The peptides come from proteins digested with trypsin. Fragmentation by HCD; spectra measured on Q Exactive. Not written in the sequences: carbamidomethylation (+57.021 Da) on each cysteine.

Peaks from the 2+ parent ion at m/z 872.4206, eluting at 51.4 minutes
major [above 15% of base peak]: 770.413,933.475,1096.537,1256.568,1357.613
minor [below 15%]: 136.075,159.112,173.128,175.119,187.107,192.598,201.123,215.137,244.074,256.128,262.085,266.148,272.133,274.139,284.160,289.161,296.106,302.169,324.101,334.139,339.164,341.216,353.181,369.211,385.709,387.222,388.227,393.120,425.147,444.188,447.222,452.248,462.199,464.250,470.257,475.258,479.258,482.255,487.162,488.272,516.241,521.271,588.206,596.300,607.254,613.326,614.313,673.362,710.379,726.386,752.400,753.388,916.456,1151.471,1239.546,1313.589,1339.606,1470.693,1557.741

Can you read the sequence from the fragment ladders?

With a charge of 2+, the precursor at m/z 872.4206 amounts to 1742.827 Da as a neutral molecule.

y series | from C-terminus | start H2O + H+ (19.018):
y1 175.119: +156.101 = R
y2 289.161: +114.042 = N
y3 388.227: +99.066 = V
y4 475.258: +87.031 = S
y6 673.362: +198.104 = a gap that may be P + T (this step gives no order)
y7 770.413: +97.051 = P
y8 933.475: +163.062 = Y
y9 1096.537: +163.062 = Y
y10 1256.568: +160.031 = C(+57.02)
y11 1357.613: +101.045 = T
y12 1470.693: +113.080 = L/I
y13 1557.741: +87.048 = S
Subtracting the last y ion from MH+: 186.09 = a gap that may be W, or S + V (this step gives no order)

Reading from the N-terminal end, the b series starts at a proton (1.007):
b2 187.107: +186.100 = a gap that may be S + V (this step gives no order)
b3 274.139: +87.032 = S
b4 387.222: +113.083 = L/I
b5 488.272: +101.050 = T

So far the sequence reads [gap 186.100]SLTCYYP[gap 198.104]SVNR, with masses in place of the unread parts. Mass does not tell L from I, so L stands for either.

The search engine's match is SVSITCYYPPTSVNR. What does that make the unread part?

The gap of 186.100 is SV, calculated 186.100.
The gap of 198.104 is PT, calculated 198.100.
Total: 1742.830 Da calculated, 1742.827 Da from the precursor.

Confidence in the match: confident
Assigned peaks: 770.413 y(7), 933.475 y(8), 1357.613 y(11), 1256.568 y(10), 1096.537 y(9), 256.128 b(3)-H2O, 753.388 y(7)-NH3, 159.112 a(2), 274.139 b(3), 187.107 b(2), 673.362 y(6), 262.085 internal TC, 173.128 internal SI-CO, 302.169 internal SIT, 425.147 internal TCY, 369.211 b(4)-H2O, 1557.741 y(13), 136.075 Y immonium, 201.123 internal SI, 296.106 internal CY-CO, 284.160 internal SIT-H2O, 324.101 internal CY, 475.258 y(4), 752.400 y(7)-H2O, 289.161 y(2), 175.119 y(1), 488.272 b(5), 916.456 y(8)-NH3, 596.300 internal PPTSVN, 215.137 internal IT, 385.709 y(7)^2+, 487.162 internal CYY, 1470.693 y(12), 462.199 internal SITC, 470.257 b(5)-H2O, 388.227 y(3), 244.074 internal TC-H2O, 272.133 y(2)-NH3, 1239.546 y(10)-NH3, 588.206 internal TCYY, 1339.606 y(11)-H2O, 387.222 b(4)